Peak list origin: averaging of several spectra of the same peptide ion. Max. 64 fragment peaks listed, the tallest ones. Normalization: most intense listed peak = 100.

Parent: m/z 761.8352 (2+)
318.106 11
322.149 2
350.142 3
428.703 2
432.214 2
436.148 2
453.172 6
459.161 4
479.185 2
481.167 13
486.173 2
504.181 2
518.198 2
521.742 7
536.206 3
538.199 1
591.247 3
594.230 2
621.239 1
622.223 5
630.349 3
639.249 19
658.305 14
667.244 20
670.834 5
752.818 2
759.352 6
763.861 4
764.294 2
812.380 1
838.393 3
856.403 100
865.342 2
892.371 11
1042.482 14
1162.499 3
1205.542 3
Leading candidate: GMEYWPTPEEQR (high)
Modified residues: none
Chemical formula: C67H95N17O22S
Calculated monoisotopic mass: 1521.6558 Da
Annotation: {"b3": 318.106, "internal YW-CO": 322.149, "internal YW": 350.142, "y7++": 428.703, "y3": 432.214, "a4": 453.172, "internal EYW": 479.185, "b4": 481.167, "y8++": 521.742, "a5": 639.249, "y5": 658.305, "b5": 667.244, "p-H2O++": 752.818, "y6": 759.352, "b6": 764.294, "y7-H2O": 838.393, "y7": 856.403, "b7": 865.342, "y8": 1042.482, "y9": 1205.542}

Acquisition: In terms of species, the sample is from Zea mays. Tandem mass spectra were obtained by CID.